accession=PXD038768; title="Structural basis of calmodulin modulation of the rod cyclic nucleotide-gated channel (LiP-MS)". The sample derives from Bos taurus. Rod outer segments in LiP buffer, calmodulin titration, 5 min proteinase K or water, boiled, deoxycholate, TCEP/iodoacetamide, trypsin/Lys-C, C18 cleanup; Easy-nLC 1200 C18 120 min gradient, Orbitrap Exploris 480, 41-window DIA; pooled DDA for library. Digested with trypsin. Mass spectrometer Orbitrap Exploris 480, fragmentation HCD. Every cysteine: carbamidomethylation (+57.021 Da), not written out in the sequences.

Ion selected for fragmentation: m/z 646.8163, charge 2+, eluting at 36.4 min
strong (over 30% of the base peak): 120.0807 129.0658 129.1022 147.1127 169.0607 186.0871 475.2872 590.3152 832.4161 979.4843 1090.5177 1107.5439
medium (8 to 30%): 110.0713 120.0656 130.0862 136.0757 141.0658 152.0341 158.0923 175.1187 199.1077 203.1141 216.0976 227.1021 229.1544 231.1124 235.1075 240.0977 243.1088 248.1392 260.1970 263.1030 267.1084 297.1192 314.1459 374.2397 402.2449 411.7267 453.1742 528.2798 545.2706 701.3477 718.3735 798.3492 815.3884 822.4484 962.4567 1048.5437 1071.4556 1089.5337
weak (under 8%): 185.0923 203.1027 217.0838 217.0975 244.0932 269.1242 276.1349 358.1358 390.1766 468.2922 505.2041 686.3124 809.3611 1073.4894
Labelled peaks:
y1 147.1127
y2 260.1970
y3 374.2397
y4 475.2872
y5 590.3152
y6 718.3735
y7 832.4161
y8 979.4843
y9 1107.5439
b2 186.0871
b3 314.1459
y1-18 129.1022
y1-17 130.0862
y6-17 701.3477
y7-17 815.3884
y8-17 962.4567
y9-18 1089.5337
y9-17 1090.5177
y9-18^2+ 545.2706
b2-17 169.0607
b3-17 297.1192
a2 158.0923
int. TN 216.0976
int. DT 217.0838
int. NQ 243.1088
int. QD 244.0932
int. QF-28 248.1392
int. QF 276.1349
int. NQD 358.1358
int. QFN 390.1766
int. FNQD 505.2041
imm. F 120.0807
Call: GQQFNQDTNLK
P(correct): 0.99
Close rivals: none close
Chemical formula: C54H85N17O20
Monoisotopic mass: 1291.6157 Da
Explained intensity: 70%
Bonds covered: 9 of 10
From protein: Neutral cholesterol ester hydrolase 1 (NCEH1, Q1JQE6)
Position in protein: 201-211
Protein's organism: Bos taurus
Specificity: one end was not made by the enzyme